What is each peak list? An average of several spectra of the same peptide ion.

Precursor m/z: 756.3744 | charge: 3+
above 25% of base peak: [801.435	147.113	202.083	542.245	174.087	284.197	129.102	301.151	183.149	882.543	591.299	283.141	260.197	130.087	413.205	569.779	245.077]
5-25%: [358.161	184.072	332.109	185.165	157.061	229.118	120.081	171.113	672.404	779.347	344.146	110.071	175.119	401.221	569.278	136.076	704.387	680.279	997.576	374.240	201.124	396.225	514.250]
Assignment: NSVIDEVVVC[Carbamidomethyl]DTIPLSDEIK with a sodium ion in place of a proton (+21.982 Da) (unlocalised)
Certainty: 0.90
Explained peaks: {"y1-H2O+": 129.102, "y1-NH3+": 130.087, "y1+": 147.113, "a2+": 174.087, "b2-H2O+": 184.072, "internal LS": 201.124, "b2+": 202.083, "internal EV": 229.118, "internal DE": 245.077, "y2+": 260.197, "b3-H2O+": 283.141, "b3+": 301.151, "internal SDE": 332.109, "internal DEI": 358.161, "b4-H2O+": 396.225, "y7++": 401.221, "internal PLSD": 413.205, "internal PLSDE": 542.245, "y5+": 591.299, "y6+": 704.387, "b7+": 779.347, "y7+": 801.435}

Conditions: The sample was sourced from Escherichia coli. Spectra were acquired by HCD fragmentation.